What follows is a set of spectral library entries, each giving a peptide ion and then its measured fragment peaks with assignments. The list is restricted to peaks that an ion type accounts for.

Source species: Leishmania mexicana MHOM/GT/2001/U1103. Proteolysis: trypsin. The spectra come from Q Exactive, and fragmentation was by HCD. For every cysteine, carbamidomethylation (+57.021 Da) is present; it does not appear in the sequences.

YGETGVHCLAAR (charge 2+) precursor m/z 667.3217
221.0912	39	b2
246.1557	7	y2
258.1447	33	internal TGV
317.1926	11	y3
350.1341	11	b3
364.1870	8	y6^2+
430.2771	12	y4
590.3058	82	y5
727.3674	100	y6
826.4234	11	y7
883.4593	72	y8
984.5039	45	y9
1113.5488	11	y10
1170.5626	20	y11
P(correct): 99%

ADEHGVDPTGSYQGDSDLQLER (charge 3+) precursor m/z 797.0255
181.0971	10	internal PT-H2O
199.1076	2	internal PT
242.1494	6	internal LQ
243.1329	2	internal LE
267.1106	8	internal EH
287.1357	2	y2-NH3
292.1283	8	internal YQ
304.1600	10	y2
375.1153	2	internal GDSD
409.1821	11	internal HGVD
417.2446	18	y3
425.1757	7	a4
453.1725	12	b4
510.1941	17	b5
528.2781	3	y4-NH3
545.3036	13	y4
571.7732	5	y10-H2O^2+
609.2618	22	b6
658.3878	41	y5
706.2802	7	b7-H2O
724.2894	83	b7
773.4133	15	y6
860.4454	45	y7
904.3821	8	b9-H2O
922.3884	8	b9
961.3912	5	b10-H2O
975.4769	20	y8
979.4119	7	b10
1015.4622	5	y9-NH3
1032.4950	100	y9
1048.4327	32	b11-H2O
1066.4456	13	b11
1142.5465	7	y10-H2O
1143.5333	28	y10-NH3
1160.5540	25	y10
1211.4865	5	b12-H2O
1323.6110	7	y11
P(correct): 99%

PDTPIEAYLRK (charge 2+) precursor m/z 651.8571
183.1493	35	internal PI-CO
185.0923	32	a2
211.1448	6	internal PI
213.0870	87	b2
217.0812	7	internal DT
314.1342	40	b3
340.1879	9	internal PIE
411.2208	7	internal PIEA
579.3674	7	y4
779.4376	59	y6
892.5227	32	y7
989.5781	100	y8
1090.6182	11	y9
1205.6586	21	y10
P(correct): 99%